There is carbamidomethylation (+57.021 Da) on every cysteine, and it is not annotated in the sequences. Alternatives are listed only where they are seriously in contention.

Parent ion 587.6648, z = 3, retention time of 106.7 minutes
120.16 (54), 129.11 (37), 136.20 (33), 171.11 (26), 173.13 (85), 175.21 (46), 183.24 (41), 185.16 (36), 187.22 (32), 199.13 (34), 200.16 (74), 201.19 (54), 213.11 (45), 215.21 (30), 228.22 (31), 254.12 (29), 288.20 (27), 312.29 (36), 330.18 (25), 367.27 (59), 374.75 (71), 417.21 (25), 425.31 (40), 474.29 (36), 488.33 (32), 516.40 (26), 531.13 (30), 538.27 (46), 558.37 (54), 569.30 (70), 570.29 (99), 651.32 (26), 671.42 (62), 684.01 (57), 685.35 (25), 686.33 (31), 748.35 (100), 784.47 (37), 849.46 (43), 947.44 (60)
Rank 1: SIELGVSLITPLFSER - 99%
Modified residues: none
Elemental formula: C80H133N19O25
Intensity explained: 28%
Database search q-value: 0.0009
Residues whose order the peaks leave open: S1-E3, L4-I9, F13-E15
Fragment matches: [(175.21, "y1"), (538.27, "y4"), (651.32, "y5"), (748.35, "y6"), (849.46, "y7"), (330.18, "b3"), (173.13, "a2"), (425.31, "y7^2 or b4-18"), (686.33, "b7 or b13^2"), (120.16, "Imm-F")]

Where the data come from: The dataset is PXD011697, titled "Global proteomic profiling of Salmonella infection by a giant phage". Species sampled: Salmonella phage SPN3US. Conditions of this sample: material: cells; medium: M9CA medium with glucose. Proteins were digested with trypsin. Instrument = Orbitrap Fusion Lumos. Expect fragment mass errors of up to 0.5 m/z.